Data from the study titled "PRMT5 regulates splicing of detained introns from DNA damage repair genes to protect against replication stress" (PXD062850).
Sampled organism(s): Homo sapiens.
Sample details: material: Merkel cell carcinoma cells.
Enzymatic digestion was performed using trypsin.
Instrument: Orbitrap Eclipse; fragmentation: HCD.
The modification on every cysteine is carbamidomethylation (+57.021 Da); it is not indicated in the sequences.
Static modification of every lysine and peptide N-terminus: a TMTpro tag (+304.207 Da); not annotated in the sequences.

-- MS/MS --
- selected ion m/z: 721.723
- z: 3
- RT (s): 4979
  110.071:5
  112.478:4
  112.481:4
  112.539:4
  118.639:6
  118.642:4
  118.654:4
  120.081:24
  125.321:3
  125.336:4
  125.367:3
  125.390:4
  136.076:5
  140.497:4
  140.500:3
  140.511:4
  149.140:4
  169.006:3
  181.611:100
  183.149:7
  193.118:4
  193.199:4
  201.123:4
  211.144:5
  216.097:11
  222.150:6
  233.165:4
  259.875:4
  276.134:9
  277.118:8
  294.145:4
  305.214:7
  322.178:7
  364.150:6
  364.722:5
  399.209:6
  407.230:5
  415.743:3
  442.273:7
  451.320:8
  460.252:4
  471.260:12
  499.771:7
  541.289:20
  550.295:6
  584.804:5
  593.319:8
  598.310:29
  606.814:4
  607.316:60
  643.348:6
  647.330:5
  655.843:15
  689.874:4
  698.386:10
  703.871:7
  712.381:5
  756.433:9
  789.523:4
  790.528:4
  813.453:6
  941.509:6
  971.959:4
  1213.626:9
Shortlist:
#1 HSNLGQGTNPLVFLSQF, 0.99
Elemental formula: C92[13C]7H152N24[15N]2O28
Bonds covered: 11 of 16
Protein match: HAUS augmin-like complex subunit 3 (HAUS3, Q68CZ6)
Measured neutral mass: 2162.147 Da
Specificity: one end was not made by the enzyme
Peak assignments: 110.071 is imm H, 120.081 is imm F, 183.149 is int(PL-CO), 201.123 is int(LS), 211.144 is int(PL), 216.097 is int(TN), 276.134 is y2-H2O, 277.118 is y2-NH3, 294.145 is y2, 305.214 is tag ion, 322.178 is b3^2+, 364.150 is y3-NH3, 407.230 is b5^2+, 442.273 is b1, 471.260 is b6^2+, 499.771 is b7^2+, 541.289 is b8-H2O^2+, 550.295 is b8^2+, 598.310 is b9-H2O^2+, 607.316 is b9^2+, 643.348 is b3, 647.330 is b10-NH3^2+, 655.843 is b10^2+, 703.871 is b11-NH3^2+, 712.381 is b11^2+, 756.433 is b4, 813.453 is b5, 941.509 is b6, 1213.626 is b9